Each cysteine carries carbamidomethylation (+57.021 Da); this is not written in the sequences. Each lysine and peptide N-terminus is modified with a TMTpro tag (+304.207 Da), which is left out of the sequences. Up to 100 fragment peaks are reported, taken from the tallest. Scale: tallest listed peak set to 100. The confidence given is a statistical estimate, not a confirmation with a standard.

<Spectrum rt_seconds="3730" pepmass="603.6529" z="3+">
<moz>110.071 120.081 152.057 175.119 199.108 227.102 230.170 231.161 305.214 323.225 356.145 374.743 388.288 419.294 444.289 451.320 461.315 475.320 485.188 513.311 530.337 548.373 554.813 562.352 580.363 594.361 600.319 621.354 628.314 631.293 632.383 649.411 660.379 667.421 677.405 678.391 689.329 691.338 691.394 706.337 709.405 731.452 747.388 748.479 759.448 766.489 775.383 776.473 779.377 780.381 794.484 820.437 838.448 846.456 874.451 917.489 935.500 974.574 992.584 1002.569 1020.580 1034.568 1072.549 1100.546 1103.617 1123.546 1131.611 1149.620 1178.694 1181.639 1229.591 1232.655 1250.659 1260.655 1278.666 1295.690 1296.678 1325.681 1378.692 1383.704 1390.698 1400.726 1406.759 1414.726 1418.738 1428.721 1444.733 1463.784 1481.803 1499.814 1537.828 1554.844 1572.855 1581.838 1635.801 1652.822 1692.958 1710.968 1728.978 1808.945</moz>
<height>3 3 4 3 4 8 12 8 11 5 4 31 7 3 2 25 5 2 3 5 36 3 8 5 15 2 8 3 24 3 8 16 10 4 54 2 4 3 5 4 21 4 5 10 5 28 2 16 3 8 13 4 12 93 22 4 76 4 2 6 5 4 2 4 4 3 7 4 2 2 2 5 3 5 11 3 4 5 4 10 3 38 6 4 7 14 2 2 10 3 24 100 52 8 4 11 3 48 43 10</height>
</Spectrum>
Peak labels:
ion	m/z
y1	451.320
y2	580.363
y3	709.405
y4	838.448
y5	935.500
y6	1034.568
y7	1181.639
b1	461.315
b1^2	231.161
b2	628.314
b3	775.383
b4	874.451
b6	1100.546
b7	1229.591
y2-18	562.352
y3-18	691.394
y4-18	820.437
y5-18	917.489
y8-98	1250.659
b2-98	530.337
b3-98	677.405
b4-98	776.473
b6-98	1002.569
b7-98	1131.611
b8-98	1260.655
a2	600.319
a3	747.388
a4	846.456
a6	1072.549
prec	1808.945
internal PEE	356.145
internal PEEE	485.188
imm. F	120.081
tag ion	305.214
Call: RS[Phospho]FVPEEEK
Match confidence: 99%
Elemental formula: C65[13C]14H128N15[15N]4O26P
Calculated mass: 1807.9367 Da
Bonds covered: 8 of 8
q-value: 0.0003
Protein match: PHD finger protein 14 (Phf14, Q9D4H9)
Location: 827-835
Taxon: Mus musculus
Measured neutral mass: 1807.937 Da

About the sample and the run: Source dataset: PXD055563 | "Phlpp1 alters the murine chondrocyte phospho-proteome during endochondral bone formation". The sample under study is from Mus musculus. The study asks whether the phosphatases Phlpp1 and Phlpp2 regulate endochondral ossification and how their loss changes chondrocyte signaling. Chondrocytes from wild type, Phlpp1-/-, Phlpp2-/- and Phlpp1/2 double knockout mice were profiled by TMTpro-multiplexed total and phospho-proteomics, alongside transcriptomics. Sample details: material: chondrocytes; extract: phosphopeptide enriched (Fe-NTA); fraction: 02. Enzyme used for proteolysis: trypsin. MS used: Orbitrap Fusion Lumos.